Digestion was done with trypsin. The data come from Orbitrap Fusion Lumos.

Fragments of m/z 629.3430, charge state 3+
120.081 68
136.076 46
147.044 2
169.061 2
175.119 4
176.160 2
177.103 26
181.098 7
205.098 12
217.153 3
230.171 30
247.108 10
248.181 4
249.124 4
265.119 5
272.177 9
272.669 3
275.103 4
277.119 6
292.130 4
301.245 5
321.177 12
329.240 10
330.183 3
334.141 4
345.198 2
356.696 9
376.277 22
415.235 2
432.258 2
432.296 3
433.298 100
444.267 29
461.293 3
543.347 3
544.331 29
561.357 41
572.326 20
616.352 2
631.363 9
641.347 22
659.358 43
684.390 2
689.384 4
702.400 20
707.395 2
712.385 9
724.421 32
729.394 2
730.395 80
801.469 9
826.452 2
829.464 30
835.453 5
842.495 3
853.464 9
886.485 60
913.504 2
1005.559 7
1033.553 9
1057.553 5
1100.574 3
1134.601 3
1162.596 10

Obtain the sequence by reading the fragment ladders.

With m/z 629.3430 and charge 3+, the precursor has a neutral mass of 1885.007 Da.

y ladder as read from the C-terminus, with water plus a proton (19.018) as the base:
y1 376.277: +357.259 = K(+229.16)
y2 433.298: +57.021 = G
y3 561.357: +128.059 = Q
y4 724.421: +163.064 = Y
y5 853.464: +129.043 = E
y7 1057.553: +204.089 = a gap, perhaps F + G
Taking the last y ion from MH+ leaves 828.46 = a gap (residues unknown)

b series, reading in from the N-terminus, initial value a proton (1.007):
b1 329.240: +328.233 = V with the terminal +229.16
b2 444.267: +115.027 = D
b3 572.326: +128.059 = Q
b4 659.358: +87.032 = S
b5 730.395: +71.037 = A
b6 829.464: +99.069 = V
b7 886.485: +57.021 = G
b8 1033.553: +147.068 = F
b9 1162.596: +129.043 = E

The matched peptide reads (tmt)-VDQSAVGFEYQGK(tmt) and has a calculated mass of 1884.999 Da.

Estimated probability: 0.99
Peak labels:
120.081  immonium F
136.076  immonium Y
177.103  int. GF-CO
205.098  int. GF
217.153  y2 2+
230.171  intact tag
249.124  int. FE-CO
272.669  y3-NH3 2+
277.119  int. FE
292.130  int. YQ
301.245  a1
329.240  b1
334.141  int. GFE
376.277  y1
433.298  y2
444.267  b2
543.347  y3-H2O
544.331  a3
561.357  y3
572.326  b3
631.363  a4
641.347  b4-H2O
659.358  b4
702.400  a5
707.395  y4-NH3
712.385  b5-H2O
724.421  y4
730.395  b5
801.469  a6
829.464  b6
835.453  y5-H2O
853.464  y5
886.485  b7
1005.559  a8
1033.553  b8
1057.553  y7
1134.601  a9
1162.596  b9